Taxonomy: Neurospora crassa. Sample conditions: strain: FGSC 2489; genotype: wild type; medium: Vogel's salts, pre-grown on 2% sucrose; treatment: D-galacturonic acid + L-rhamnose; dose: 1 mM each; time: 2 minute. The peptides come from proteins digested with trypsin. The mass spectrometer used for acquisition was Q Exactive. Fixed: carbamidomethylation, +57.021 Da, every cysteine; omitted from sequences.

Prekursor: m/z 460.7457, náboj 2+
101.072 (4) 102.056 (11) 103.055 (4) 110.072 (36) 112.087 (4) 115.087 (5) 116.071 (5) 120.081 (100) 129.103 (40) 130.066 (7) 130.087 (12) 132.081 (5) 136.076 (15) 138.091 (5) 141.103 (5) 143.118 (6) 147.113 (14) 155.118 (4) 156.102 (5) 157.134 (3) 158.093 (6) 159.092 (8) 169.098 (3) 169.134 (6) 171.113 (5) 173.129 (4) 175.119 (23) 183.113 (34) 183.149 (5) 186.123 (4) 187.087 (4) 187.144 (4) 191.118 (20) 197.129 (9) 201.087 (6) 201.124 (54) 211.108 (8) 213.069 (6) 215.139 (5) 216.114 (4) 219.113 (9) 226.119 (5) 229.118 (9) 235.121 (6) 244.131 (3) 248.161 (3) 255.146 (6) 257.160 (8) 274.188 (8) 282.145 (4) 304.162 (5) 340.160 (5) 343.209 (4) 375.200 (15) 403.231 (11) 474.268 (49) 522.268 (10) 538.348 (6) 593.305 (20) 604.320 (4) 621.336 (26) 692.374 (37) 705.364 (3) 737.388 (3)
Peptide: EVAFAERV
Conf.: 0.99
Other possibilities: -
Modified residues: none
Molecular formula: C41H65N11O13
Calculated monoisotopic mass: 919.4763 Da
Mass error: +0.6 ppm
Cleavages seen: 5 of 7
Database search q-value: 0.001
Taxon: Neurospora crassa
Order not fixed by the main ion series: E1-V2, R7-V8
Matched peaks:
101.072 (4)[?] 102.056 (11)[a1] 103.055 (4)[?] 110.072 (36)[?] 112.087 (4)[imm R-NH3] 115.087 (5)[?] 116.071 (5)[?] 120.081 (100)[imm F] 129.103 (40)[?] 130.066 (7)[?] 130.087 (12)[?] 132.081 (5)[?] 136.076 (15)[?] 138.091 (5)[?] 141.103 (5)[?] 143.118 (6)[internal-VA-CO] 147.113 (14)[?] 155.118 (4)[?] 156.102 (5)[?] 157.134 (3)[?] 158.093 (6)[?] 159.092 (8)[?] 169.098 (3)[?] 169.134 (6)[?] 171.113 (5)[internal-VA] 173.129 (4)[?] 175.119 (23)[?] 183.113 (34)[?] 183.149 (5)[?] 186.123 (4)[?] 187.087 (4)[?] 187.144 (4)[?] 191.118 (20)[internal-AF-CO] 197.129 (9)[?] 201.087 (6)[internal-AE] 201.124 (54)[a2] 211.108 (8)[b2-H2O] 213.069 (6)[?] 215.139 (5)[?] 216.114 (4)[?] 219.113 (9)[internal-AF] 226.119 (5)[?] 229.118 (9)[b2] 235.121 (6)[?] 244.131 (3)[?] 248.161 (3)[?] 255.146 (6)[?] 257.160 (8)[y2-NH3] 274.188 (8)[y2] 282.145 (4)[b3-H2O] 304.162 (5)[?] 340.160 (5)[?] 343.209 (4)[?] 375.200 (15)[?] 403.231 (11)[y3] 474.268 (49)[y4] 522.268 (10)[?] 538.348 (6)[?] 593.305 (20)[?] 604.320 (4)[?] 621.336 (26)[y5] 692.374 (37)[y6] 705.364 (3)[?] 737.388 (3)[?]